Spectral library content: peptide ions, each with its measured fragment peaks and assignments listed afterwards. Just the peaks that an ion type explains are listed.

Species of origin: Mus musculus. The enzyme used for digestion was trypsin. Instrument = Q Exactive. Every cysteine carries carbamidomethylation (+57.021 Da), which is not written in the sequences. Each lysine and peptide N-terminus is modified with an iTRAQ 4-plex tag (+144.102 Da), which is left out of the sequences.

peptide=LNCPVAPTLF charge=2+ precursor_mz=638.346
120.081   28 "imm F"
141.102   3 "int AP-CO"
145.108   10 "whole tag"
166.086   13 "y1"
169.097   5 "int AP"
169.133   9 "int PV-CO"
171.113   16 "int VA"
181.097   42 "int PT-H2O"
187.144   11 "int TL-CO"
197.128   9 "int PV"
199.108   21 "int PT"
215.139   8 "int TL"
252.134   13 "int APT-H2O"
258.193   7 "b1"
268.165   5 "int PVA"
270.145   8 "int APT"
275.080   4 "int NC"
279.170   18 "y2"
294.181   15 "int PTL-H2O"
312.192   5 "int PTL"
357.159   3 "int CPV"
372.237   14 "b2"
428.195   3 "int CPVA"
477.269   9 "y4"
504.272   30 "a3"
532.267   100 "b3"
601.326   4 "a4"
629.319   13 "b4"
700.394   23 "a5"
711.359   3 "b5-NH3"
728.388   88 "b5"
771.429   6 "a6"
799.426   63 "b6"
979.516   11 "b8-H2O"
997.527   4 "b8"
Estimated probability: 0.99

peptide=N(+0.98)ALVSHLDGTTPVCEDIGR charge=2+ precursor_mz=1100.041
110.071   36 "imm H"
145.108   54 "whole tag"
175.119   87 "y1"
232.140   18 "y2"
260.136   27 "b1"
331.173   66 "b2"
345.223   86 "y3"
416.263   45 "a3"
444.258   100 "b3"
460.251   14 "y4"
515.330   20 "a4"
543.325   40 "b4"
601.228   23 "int PVCED"
612.348   27 "b5-H2O"
630.357   20 "b5"
945.444   38 "y8"
1204.560   84 "y11"
1319.594   20 "y12"
Estimated probability: 0.99

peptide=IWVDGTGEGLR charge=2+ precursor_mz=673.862
145.108   43 "whole tag"
158.092   8 "y1-NH3"
159.092   4 "imm W"
175.119   34 "y1"
187.071   3 "int GE"
230.198   15 "a1"
258.193   26 "b1"
271.176   3 "y2-NH3"
328.198   6 "y3-NH3"
345.224   26 "y3"
444.272   11 "b2"
514.263   4 "y5-NH3"
515.347   3 "a3"
531.288   5 "y5"
543.341   6 "b3"
632.337   3 "y6"
658.369   10 "b4"
671.345   4 "y7-H2O"
689.358   100 "y7"
787.358   4 "y8-NH3"
804.385   36 "y8"
885.448   5 "y9-H2O"
903.453   34 "y9"
1071.521   4 "y10-H2O"
1089.532   77 "y10"
Estimated probability: 0.99

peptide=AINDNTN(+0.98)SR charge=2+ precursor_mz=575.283
112.087   1 "imm R-NH3"
145.108   6 "whole tag"
158.092   4 "y1-NH3"
175.119   10 "y1"
188.150   6 "a1"
216.145   14 "b1"
230.077   1 "int ND"
244.140   3 "y2-H2O"
245.124   6 "y2-NH3"
262.151   100 "y2"
301.235   3 "a2"
329.231   5 "b2"
359.167   2 "y3-H2O"
360.151   2 "y3-NH3"
377.178   5 "y3"
415.278   1 "a3"
443.273   6 "b3"
478.225   1 "y4"
558.301   12 "b4"
566.772   1 "precursor-NH3 2+"
592.269   7 "y5"
672.344   3 "b5"
707.295   2 "y6"
773.393   1 "b6"
804.312   1 "y7-NH3"
821.339   5 "y7"
871.394   2 "b7-NH3"
888.419   4 "b7"
934.423   5 "y8"
Estimated probability: 0.99